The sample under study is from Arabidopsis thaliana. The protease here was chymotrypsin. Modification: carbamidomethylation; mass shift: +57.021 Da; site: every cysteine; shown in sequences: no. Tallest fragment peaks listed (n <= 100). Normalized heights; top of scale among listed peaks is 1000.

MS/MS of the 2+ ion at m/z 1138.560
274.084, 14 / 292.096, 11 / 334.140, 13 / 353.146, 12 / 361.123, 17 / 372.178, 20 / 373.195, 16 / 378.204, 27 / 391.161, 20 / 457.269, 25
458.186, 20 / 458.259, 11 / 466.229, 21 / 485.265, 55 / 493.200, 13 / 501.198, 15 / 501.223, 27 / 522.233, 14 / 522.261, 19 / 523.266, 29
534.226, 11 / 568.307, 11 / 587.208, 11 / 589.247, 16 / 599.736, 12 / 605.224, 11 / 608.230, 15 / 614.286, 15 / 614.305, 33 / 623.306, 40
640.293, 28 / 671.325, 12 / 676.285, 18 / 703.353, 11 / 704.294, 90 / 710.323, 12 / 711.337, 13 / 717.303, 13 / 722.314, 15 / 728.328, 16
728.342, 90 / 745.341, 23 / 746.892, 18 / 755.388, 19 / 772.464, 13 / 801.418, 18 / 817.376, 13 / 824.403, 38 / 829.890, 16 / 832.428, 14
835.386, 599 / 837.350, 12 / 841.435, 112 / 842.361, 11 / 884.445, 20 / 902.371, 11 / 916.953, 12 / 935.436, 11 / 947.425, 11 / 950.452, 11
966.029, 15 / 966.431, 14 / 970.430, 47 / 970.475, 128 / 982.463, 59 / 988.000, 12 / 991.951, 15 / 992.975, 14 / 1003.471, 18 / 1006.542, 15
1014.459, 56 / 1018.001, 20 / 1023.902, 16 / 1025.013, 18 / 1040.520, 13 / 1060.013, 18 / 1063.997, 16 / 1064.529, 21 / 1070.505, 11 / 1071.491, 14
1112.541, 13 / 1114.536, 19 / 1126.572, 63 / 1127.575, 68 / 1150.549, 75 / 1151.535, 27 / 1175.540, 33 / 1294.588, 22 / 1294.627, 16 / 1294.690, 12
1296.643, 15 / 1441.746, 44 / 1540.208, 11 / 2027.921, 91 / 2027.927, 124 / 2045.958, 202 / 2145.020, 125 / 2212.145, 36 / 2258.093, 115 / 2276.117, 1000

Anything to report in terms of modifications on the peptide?
Yes. Reportable: oxidation on M18.

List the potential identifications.
IEEIENIERPAFPDTGSM[+15.9949]VL [99%]

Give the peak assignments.
internal GSM[+15.9949]-H2O 274.084, internal GSM[+15.9949] 292.096, b3 372.178, y3 378.204, a4 457.269, internal PDTGS 458.186, y5-CH4SO 458.259, b4 485.265, internal EEIE 501.223, y5 522.261, internal PDTGSM[+15.9949] 605.224, b5 614.305, y6 623.306, b6-H2O 710.323, b6 728.342, y8-H2O 817.376, b7-NH3 824.403, y8 835.386, b7 841.435, b8 970.475, y9 982.463, b18-H2O++ 1014.459, b19-H2O++ 1063.997, b9 1126.572, b9 iso1 1127.575, y11 1150.549, b12 1441.746, b18-H2O 2027.927, b18 2045.958, b19 2145.020, parent 2276.117